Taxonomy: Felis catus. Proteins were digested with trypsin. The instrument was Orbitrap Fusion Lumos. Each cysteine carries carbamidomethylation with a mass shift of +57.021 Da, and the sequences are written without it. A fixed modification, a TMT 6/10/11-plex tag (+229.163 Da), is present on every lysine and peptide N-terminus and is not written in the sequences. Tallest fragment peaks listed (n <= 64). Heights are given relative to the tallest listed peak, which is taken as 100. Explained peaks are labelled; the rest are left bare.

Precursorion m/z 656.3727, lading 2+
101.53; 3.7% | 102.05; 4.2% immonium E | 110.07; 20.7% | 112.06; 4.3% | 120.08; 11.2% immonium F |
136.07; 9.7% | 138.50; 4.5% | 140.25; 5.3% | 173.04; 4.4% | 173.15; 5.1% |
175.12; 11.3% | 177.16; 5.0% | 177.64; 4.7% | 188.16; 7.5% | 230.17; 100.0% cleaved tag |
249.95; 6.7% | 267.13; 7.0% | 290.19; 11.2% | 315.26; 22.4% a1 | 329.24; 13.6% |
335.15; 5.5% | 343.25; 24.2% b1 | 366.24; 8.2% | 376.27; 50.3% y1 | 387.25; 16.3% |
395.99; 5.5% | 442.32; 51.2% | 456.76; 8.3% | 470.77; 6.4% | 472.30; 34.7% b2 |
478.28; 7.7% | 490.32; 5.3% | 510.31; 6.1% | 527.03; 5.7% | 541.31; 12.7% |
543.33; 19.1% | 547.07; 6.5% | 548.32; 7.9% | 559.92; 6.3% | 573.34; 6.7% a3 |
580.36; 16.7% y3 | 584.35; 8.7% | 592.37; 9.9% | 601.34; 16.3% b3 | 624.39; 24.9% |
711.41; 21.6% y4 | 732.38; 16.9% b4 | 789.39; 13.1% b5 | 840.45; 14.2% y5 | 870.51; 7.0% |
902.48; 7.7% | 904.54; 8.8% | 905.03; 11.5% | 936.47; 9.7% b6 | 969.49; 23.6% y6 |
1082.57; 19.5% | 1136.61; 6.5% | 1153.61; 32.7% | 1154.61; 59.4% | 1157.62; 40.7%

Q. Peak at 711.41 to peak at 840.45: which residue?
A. Taking the difference yields 129.04, in agreement with glutamate (E), residue mass 129.04.

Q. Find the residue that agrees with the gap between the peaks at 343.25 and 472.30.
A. The gap equals 129.05 and corresponds to glutamate (E), which has a residue mass of 129.04.

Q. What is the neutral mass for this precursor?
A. With 1.00728 as the proton mass, (m/z − 1.00728) × 2 = 1310.731 Da.

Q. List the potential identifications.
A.
* LEEMGFK (confidence 0.99)

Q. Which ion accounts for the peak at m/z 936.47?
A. Identity of m/z 936.47: b6 - the first 6 residues (LEEMGF), charge 1+.

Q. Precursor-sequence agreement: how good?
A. The expected m/z is 656.3728, making the error -0.1 ppm.

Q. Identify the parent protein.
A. Septin 11 (SEPTIN11, A0ABI8A0Q8), residues 459 to 465.

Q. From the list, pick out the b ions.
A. b1, b2, b3, b4, b5 and b6.